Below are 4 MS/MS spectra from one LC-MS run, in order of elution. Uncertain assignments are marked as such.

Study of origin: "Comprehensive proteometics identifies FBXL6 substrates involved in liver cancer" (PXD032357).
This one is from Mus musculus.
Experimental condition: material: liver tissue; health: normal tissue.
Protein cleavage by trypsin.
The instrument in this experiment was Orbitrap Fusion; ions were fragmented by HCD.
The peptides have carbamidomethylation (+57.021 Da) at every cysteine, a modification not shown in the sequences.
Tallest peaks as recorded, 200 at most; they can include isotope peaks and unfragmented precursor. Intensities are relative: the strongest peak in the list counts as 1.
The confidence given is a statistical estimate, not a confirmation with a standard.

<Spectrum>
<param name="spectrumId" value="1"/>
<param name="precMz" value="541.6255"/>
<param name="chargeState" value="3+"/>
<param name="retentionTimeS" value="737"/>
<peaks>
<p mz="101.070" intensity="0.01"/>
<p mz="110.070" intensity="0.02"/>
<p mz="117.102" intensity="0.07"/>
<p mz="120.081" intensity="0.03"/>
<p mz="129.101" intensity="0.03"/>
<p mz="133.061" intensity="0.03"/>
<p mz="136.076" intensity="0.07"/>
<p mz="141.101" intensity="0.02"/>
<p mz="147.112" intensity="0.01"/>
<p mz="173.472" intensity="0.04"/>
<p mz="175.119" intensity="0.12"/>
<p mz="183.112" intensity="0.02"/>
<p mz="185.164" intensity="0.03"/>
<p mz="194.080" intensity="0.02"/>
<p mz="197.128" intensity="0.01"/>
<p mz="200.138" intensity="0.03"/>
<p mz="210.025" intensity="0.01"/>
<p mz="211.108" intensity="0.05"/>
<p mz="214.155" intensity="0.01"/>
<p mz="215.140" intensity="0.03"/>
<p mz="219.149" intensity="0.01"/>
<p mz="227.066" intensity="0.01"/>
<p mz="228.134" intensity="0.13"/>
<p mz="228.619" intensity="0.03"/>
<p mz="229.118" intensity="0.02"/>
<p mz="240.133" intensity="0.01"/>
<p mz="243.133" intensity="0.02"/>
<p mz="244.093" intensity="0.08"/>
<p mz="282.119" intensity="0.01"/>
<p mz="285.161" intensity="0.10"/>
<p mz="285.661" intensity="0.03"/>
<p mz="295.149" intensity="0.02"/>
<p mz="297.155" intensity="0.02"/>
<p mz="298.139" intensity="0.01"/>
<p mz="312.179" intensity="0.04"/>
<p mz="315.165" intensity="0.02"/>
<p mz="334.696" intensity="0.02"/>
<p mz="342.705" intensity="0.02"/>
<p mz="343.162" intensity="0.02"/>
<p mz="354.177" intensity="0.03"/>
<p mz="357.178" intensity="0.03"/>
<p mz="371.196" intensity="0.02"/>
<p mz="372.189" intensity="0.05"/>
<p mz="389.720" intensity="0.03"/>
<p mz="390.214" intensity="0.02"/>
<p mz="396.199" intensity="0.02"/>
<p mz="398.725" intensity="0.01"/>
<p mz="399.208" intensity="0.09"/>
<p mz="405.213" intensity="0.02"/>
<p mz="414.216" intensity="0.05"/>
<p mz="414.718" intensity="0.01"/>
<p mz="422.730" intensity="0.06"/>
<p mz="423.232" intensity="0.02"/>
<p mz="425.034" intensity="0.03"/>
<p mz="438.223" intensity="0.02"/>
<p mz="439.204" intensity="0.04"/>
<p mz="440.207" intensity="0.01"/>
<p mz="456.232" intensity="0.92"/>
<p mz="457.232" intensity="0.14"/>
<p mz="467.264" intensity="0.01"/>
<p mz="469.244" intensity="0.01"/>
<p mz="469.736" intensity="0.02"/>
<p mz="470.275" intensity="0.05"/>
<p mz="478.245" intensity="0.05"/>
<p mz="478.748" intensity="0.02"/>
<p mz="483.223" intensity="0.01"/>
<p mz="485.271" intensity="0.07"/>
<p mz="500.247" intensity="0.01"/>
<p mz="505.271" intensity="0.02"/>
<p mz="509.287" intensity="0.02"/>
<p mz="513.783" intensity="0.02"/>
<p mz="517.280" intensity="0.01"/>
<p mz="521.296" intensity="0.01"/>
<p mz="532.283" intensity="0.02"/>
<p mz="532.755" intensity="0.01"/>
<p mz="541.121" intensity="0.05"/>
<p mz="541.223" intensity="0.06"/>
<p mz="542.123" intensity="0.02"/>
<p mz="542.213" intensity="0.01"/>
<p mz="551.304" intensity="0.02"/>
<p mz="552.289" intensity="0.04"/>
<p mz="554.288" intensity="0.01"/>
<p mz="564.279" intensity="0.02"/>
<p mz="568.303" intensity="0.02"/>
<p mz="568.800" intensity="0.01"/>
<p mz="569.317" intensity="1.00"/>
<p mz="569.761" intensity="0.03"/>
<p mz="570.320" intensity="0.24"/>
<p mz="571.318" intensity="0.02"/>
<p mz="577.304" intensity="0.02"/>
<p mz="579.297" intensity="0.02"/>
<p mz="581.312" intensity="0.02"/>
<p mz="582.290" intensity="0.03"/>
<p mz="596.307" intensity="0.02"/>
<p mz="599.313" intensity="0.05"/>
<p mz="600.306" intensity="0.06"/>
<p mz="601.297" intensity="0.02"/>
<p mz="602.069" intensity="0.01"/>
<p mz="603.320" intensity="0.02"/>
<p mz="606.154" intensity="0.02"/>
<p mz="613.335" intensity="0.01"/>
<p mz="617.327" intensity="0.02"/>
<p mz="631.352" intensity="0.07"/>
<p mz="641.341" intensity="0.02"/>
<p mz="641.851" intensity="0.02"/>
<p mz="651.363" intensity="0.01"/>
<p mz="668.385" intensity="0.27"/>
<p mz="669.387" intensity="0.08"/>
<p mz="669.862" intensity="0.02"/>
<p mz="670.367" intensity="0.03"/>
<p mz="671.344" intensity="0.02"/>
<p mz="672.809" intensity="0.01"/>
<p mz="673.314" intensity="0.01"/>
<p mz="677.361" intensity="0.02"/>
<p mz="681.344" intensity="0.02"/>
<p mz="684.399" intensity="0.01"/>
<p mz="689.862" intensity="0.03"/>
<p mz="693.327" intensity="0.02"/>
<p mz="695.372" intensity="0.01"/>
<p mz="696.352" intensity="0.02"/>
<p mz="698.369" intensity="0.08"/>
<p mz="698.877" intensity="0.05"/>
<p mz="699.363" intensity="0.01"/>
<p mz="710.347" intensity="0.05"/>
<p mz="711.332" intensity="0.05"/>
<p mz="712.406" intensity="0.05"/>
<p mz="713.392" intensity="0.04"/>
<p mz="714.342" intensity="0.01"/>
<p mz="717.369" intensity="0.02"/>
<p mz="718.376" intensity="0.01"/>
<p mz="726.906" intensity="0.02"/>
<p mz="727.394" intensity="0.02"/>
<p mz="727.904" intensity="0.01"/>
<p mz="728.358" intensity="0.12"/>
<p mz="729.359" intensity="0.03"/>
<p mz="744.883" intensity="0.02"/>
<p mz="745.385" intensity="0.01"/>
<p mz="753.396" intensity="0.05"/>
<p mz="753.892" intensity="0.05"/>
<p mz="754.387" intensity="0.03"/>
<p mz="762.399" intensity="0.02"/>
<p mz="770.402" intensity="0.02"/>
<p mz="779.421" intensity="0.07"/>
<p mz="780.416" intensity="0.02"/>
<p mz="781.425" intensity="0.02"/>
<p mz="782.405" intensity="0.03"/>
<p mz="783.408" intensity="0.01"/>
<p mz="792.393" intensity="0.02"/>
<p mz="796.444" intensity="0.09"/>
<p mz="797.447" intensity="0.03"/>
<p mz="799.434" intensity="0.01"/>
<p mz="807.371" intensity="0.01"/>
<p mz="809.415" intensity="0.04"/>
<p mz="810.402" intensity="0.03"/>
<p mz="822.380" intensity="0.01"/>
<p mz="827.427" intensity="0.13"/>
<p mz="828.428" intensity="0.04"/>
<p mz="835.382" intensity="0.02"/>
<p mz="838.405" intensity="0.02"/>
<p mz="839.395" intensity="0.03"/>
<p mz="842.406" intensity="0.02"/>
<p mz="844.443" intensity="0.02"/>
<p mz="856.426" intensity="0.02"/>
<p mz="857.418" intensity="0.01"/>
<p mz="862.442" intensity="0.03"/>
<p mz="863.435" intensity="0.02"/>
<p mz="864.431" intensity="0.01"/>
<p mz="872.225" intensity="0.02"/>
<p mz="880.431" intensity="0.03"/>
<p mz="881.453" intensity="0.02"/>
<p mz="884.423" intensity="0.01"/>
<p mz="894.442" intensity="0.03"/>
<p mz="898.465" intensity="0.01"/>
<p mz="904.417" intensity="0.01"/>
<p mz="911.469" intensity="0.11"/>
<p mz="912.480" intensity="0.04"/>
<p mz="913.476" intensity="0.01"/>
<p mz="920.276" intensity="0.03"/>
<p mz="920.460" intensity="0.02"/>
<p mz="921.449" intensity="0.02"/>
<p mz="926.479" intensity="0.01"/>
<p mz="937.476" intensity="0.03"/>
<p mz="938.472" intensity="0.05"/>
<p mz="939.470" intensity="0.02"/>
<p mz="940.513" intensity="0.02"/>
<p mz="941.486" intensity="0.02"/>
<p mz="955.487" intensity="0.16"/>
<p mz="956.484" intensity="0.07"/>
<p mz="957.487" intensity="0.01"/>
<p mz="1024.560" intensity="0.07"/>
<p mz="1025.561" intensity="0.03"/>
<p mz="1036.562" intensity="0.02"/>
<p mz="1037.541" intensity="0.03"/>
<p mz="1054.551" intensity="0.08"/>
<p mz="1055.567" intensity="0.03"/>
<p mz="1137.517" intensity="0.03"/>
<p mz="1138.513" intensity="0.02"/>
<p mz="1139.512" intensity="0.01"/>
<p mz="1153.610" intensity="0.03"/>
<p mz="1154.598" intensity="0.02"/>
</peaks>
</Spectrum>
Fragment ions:
- 175.119: y1
- 312.179: y2
- 399.208: y3
- 456.232: y4
- 228.619: y4++
- 569.317: y5
- 285.161: y5++
- 668.385: y6
- 334.696: y6++
- 796.444: y7
- 398.725: y7++
- 911.469: y8
- 1024.560: y9
- 1153.610: y10
- 577.304: y10++
- 698.369: y11++
- 762.399: y12++
- 228.134: b2
- 470.275: b3
- 599.313: b4
- 712.406: b5
- 827.427: b6
- 414.216: b6++
- 955.487: b7
- 478.245: b7++
- 1054.551: b8
- 295.149: y2-NH3
- 438.223: y4-H2O
- 439.204: y4-NH3
- 551.304: y5-H2O
- 552.289: y5-NH3
- 651.363: y6-NH3
- 779.421: y7-NH3
- 389.720: y7-H2O++
- 390.214: y7-NH3++
- 894.442: y8-NH3
- 568.303: y10-H2O++
- 689.862: y11-NH3++
- 753.396: y12-H2O++
- 753.892: y12-NH3++
- 211.108: b2-NH3
- 581.312: b4-H2O
- 582.290: b4-NH3
- 695.372: b5-NH3
- 809.415: b6-H2O
- 810.402: b6-NH3
- 405.213: b6-H2O++
- 937.476: b7-H2O
- 938.472: b7-NH3
- 469.244: b7-H2O++
- 469.736: b7-NH3++
- 1037.541: b8-NH3
- 200.138: a2
- 571.318: a4
- 799.434: a6
- 215.140: int. EI-CO
- 229.118: int. ID
- 243.133: int. EI
- 244.093: int. DQ
- 282.119: int. GSH
- 343.162: int. DQV
- 354.177: int. K[GG]E-H2O
- 357.178: int. IDQ
- 372.189: int. K[GG]E
- 467.264: int. K[GG]EI-H2O
- 485.271: int. K[GG]EI
- 500.247: int. QK[GG]E
- 613.335: int. QK[GG]EI
- 101.070: imm Q
- 110.070: imm H
- 285.661: y5++ isotope
- 414.718: b6++ isotope
- 440.207: y4-NH3 isotope
- 457.232: y4 isotope
- 478.748: b7++ isotope
- 568.800: y10-H2O++ isotope
- 570.320: y5 isotope
- 669.387: y6 isotope
- 698.877: y11++ isotope
- 754.387: y12-NH3++ isotope
- 797.447: y7 isotope
- 828.428: b6 isotope
- 912.480: y8 isotope
- 913.476: y8 2nd isotope
- 939.470: b7-NH3 isotope
- 956.484: b7 isotope
- 957.487: b7 2nd isotope
- 1025.561: y9 isotope
First choice: VQK[GG]EIDQVIGSHR
Certainty: firm, 99%
Mods: a diglycine remnant of ubiquitin on K3
Elemental formula: C68H115N23O23
Precursor mass error: +0.6 ppm
Cleavages seen: 12 of 12
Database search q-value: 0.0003
Residues whose order the peaks leave open: none

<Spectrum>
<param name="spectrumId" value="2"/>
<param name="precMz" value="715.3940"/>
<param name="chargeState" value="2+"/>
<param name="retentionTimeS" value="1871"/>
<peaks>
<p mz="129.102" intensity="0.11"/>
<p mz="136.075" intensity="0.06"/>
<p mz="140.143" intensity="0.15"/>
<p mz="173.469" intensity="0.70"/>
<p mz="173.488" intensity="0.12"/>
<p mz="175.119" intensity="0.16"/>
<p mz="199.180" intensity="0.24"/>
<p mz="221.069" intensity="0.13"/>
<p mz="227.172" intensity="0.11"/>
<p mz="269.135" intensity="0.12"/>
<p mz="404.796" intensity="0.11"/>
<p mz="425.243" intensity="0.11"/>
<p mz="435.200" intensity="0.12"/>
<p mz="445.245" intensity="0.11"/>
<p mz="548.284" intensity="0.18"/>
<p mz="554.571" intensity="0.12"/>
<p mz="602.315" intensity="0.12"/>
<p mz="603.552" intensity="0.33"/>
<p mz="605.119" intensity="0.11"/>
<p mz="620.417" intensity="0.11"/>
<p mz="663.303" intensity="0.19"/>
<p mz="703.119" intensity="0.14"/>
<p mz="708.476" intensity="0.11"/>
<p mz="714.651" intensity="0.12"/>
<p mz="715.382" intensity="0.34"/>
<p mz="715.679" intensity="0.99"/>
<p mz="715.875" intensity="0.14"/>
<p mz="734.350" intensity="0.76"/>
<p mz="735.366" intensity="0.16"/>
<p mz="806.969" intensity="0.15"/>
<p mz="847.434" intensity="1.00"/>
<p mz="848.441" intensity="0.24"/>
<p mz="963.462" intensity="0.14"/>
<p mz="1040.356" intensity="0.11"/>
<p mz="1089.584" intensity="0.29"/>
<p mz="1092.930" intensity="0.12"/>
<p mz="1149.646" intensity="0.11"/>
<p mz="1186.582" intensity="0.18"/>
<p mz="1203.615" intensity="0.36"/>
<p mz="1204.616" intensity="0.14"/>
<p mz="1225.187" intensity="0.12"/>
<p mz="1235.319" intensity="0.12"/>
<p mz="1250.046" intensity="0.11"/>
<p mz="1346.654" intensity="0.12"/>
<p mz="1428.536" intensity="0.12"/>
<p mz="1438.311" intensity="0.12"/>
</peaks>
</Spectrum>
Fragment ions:
- 175.119: y1
- 435.200: y3
- 548.284: y4
- 663.303: y5
- 734.350: y6
- 847.434: y7
- 1089.584: y8
- 1203.615: y9
- 602.315: y9++
- 227.172: b2
- 1186.582: y9-NH3
- 199.180: a2
- 848.441: y7 isotope
- 1204.616: y9 isotope
First choice: LLNK[GG]LADLMER
Certainty: firm, 99%
Mods: a diglycine remnant of ubiquitin on K4
Elemental formula: C61H108N18O19S
Precursor mass error: -1.7 ppm
Cleavages seen: 8 of 10
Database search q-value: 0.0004
Residues whose order the peaks leave open: M9-E10

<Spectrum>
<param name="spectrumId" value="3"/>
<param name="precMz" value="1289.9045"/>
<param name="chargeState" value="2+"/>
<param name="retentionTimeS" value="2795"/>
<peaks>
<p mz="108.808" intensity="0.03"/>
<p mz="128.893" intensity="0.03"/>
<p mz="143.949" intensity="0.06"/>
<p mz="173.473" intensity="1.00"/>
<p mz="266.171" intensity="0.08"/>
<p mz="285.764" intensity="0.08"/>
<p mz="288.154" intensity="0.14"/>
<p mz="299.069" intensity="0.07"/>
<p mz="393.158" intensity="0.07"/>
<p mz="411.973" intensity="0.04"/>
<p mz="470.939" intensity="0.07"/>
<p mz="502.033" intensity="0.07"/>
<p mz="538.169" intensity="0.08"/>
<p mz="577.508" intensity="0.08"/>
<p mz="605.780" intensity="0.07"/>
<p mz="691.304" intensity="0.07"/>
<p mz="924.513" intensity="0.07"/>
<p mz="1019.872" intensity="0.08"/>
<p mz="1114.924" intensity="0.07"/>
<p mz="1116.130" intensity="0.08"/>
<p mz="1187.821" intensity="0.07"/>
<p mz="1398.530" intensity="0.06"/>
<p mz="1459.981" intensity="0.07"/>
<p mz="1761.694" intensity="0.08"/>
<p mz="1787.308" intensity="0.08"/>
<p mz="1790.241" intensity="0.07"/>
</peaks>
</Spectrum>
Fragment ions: none
First choice: no confident match

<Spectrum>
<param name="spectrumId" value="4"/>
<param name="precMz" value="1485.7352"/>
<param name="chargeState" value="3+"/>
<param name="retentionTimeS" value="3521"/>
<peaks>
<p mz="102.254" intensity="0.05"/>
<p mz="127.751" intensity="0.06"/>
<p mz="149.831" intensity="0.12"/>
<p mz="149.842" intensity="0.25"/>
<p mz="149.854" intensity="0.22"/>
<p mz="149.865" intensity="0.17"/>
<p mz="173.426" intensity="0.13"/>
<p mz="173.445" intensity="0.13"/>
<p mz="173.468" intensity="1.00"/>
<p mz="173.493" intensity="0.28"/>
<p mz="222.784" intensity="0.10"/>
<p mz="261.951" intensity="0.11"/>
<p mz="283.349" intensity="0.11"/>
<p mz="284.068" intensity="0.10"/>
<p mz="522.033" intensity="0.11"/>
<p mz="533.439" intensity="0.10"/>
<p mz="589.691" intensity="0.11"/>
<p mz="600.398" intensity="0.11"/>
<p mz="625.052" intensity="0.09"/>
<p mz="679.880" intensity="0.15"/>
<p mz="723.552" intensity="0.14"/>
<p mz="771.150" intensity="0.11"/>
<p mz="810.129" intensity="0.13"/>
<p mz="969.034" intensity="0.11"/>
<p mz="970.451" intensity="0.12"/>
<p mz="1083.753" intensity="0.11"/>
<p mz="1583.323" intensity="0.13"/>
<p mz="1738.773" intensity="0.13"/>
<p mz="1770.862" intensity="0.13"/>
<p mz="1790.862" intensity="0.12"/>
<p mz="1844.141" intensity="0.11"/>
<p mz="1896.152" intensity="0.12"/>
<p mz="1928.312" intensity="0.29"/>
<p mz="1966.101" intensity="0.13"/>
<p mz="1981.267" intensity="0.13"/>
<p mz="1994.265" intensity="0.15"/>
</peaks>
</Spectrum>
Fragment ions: none
First choice: unidentified